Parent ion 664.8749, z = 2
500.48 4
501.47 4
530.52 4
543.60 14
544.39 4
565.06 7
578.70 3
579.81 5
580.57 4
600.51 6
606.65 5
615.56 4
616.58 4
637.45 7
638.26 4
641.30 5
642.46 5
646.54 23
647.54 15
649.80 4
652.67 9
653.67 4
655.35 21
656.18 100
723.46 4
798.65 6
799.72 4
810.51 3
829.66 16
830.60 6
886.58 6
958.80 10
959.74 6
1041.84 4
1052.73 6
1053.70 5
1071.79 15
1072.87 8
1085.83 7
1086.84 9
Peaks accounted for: {"y4": 530.52, "y7": 829.66, "y8": 958.80, "y9": 1071.79, "y10 2+": 600.51, "b4": 500.48, "b9": 1041.84, "b6-H2O": 652.67, "prec-H2O 2+": 656.18, "b6-H2O M+1": 653.67, "y7 M+1": 830.60, "y8 M+1": 959.74, "y9 M+1": 1072.87}
Match: EKLEGLELELR (99%)
Calculated monoisotopic mass: 1327.7347 Da
Mass error: +0.4 ppm
Matched intensity: 51%
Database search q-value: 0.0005
Species: Selaginella moellendorffii
Precursor neutral mass: 1327.735 Da

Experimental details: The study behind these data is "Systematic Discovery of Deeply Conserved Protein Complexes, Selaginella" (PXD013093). In terms of species, the sample is from Selaginella moellendorffii. The sample: run type: fraction series; material: green tissue; extract: native protein extract, size exclusion chromatography; fraction: SEC fraction 06. Protein cleavage by trypsin. Instrument: Orbitrap Fusion Lumos. Fragments were measured at unit resolution, so match them within 0.5 m/z.